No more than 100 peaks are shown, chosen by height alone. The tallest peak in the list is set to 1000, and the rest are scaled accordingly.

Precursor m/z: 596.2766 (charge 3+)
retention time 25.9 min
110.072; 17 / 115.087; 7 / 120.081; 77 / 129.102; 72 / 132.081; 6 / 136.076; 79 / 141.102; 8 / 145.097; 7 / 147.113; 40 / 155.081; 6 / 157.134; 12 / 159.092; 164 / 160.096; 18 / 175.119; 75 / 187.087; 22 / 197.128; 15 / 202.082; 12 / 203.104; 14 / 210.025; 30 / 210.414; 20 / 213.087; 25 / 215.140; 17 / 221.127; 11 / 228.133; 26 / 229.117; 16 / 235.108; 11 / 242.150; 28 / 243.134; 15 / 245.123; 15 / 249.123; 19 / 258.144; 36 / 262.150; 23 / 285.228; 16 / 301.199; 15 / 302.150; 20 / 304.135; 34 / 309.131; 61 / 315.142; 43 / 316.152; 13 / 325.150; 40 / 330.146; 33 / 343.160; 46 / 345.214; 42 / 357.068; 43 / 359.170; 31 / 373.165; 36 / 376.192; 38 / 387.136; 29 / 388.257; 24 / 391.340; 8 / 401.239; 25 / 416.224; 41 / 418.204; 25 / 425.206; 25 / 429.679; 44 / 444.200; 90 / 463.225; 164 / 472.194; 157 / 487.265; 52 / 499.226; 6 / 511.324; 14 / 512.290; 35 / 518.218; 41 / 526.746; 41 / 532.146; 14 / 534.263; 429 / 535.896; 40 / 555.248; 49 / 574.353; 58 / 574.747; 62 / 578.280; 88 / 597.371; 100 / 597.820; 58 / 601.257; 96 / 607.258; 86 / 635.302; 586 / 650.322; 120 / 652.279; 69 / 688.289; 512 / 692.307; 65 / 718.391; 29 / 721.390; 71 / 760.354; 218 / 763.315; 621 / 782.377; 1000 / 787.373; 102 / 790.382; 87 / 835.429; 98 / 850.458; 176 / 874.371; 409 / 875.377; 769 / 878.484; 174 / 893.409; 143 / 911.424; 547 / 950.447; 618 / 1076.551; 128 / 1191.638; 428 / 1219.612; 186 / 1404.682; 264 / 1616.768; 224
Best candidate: GHNYYQIEFTASNSR
Confidence: 0.99
Could also be: none
Modified residues: none
Theoretical neutral mass: 1785.8071 Da
Share of listed intensity explained: 32%
Backbone bonds with an ion: 10 of 14
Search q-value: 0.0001
Neutral mass: 1785.808 Da
Order taken from the database: G1-N3, Y5-Q6, F9-T10
Fragment ions: 110.07 imm H | 120.08 imm F | 136.08 imm Y | 175.12 y_1 | 245.12 y_2-17 | 262.15 y_2 | 309.13 b_3 | 359.17 y_3-17 | 376.19 y_3 | 444.20 a_4 | 463.23 y_4 | 472.19 b_4 | 534.26 y_5 | 763.32 b_6 | 782.38 y_7 | 893.41 y_8-18 | 911.42 y_8

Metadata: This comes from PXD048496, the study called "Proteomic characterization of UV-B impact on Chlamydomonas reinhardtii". Organism(s): Chlamydomonas reinhardtii. The sample: material: cells, membrane-enriched pellet; treatment: UV-B; time: 16 h; medium: High Salt Medium. Enzymatic digestion was performed using trypsin. The peptides were measured on Q Exactive HF.